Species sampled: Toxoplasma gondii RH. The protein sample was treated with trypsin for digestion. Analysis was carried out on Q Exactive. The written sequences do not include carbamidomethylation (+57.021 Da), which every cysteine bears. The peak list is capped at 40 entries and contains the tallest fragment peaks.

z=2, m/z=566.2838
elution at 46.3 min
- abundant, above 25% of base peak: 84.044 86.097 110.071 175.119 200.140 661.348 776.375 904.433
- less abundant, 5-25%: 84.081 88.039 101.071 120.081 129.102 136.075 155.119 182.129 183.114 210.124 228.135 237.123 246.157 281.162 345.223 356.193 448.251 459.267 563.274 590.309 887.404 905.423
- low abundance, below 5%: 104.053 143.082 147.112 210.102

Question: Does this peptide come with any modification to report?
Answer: The answer is no.

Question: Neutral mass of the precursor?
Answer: 1130.553 Da, obtained as 2 × (m/z − 1.00728).

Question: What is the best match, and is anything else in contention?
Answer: NLQDAMNVAR
How sure: very strong

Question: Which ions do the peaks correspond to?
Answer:
immonium Q-NH3	84.04
immonium L/I	86.10
immonium D	88.04
immonium Q	101.07
immonium M	104.05
y1	175.12
a2	200.14
b2-H2O	210.12
b2	228.14
y2	246.16
y3	345.22
b3	356.19
y4	459.27
y5	590.31
y6	661.35
y7	776.38
y8-NH3	887.40
y8	904.43

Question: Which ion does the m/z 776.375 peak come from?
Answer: m/z 776.375 is assigned as y7, that is, the last 7 residues (DAMNVAR), charge 1+.

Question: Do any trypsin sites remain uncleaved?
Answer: Zero.

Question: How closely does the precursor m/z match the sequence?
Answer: theoretical_mz=566.2824; error=+2.5 ppm.